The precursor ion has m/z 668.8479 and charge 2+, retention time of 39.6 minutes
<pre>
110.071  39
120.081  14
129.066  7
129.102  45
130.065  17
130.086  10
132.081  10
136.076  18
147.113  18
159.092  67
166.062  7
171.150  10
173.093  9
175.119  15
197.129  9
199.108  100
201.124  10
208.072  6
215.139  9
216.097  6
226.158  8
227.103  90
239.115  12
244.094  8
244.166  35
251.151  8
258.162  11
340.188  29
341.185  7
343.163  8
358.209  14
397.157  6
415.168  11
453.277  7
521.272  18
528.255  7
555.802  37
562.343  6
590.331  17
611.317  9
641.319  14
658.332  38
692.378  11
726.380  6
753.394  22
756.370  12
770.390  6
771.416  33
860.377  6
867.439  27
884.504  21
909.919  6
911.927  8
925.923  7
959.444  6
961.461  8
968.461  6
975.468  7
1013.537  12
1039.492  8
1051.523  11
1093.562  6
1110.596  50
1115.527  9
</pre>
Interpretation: PEPEIIHYNPK
Confidence in the match: high
Could also be: -
Modified residues: none | Calculated monoisotopic mass: 1335.6823 Da | Error: -0.8 ppm | Precursor neutral mass: 1335.681 Da | Order taken from the database: P1-E2
Ions assigned: 110.071 imm(H), 129.102 y1-H2O, 130.086 y1-NH3, 136.076 imm(Y), 147.113 y1, 199.108 a2, 226.158 y2-H2O, 227.103 b2, 244.166 y2, 251.151 int. IH, 340.188 int. PEI, 341.185 y3-NH3, 358.209 y3, 521.272 y4, 528.255 int. IHYN, 555.802 y9++, 590.331 int. PEIIH, 611.317 y10-H2O++, 658.332 y5, 753.394 int. PEIIHY, 771.416 y6, 884.504 y7, 1013.537 y8, 1093.562 y9-NH3, 1110.596 y9

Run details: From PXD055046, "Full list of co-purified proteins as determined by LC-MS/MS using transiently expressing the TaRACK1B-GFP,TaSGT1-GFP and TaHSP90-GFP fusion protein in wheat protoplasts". Species: Triticum aestivum. Experimental condition: material: protoplasts; genotype: transient expression of TaSGT1-GFP; treatment: bait TaSGT1-GFP; time: 16 h after transfection; extract: immunoprecipitation eluate. Proteolysis: trypsin. MS2 fragmentation method: HCD.